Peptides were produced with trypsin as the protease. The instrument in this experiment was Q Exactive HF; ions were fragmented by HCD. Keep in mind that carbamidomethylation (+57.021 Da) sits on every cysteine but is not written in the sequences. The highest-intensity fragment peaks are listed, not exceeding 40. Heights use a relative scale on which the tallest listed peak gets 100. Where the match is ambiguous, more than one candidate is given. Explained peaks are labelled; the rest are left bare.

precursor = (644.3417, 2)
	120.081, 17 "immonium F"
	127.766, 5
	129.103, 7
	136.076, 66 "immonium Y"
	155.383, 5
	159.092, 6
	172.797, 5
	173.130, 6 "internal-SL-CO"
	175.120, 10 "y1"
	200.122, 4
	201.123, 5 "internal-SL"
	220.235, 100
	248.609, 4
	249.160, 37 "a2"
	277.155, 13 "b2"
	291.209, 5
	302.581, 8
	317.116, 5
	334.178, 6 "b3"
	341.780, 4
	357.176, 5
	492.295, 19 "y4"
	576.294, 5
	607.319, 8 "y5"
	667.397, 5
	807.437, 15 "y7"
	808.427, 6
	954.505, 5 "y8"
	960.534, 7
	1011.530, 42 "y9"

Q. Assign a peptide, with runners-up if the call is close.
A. YLGFSLDAVFR
Probability correct: 0.99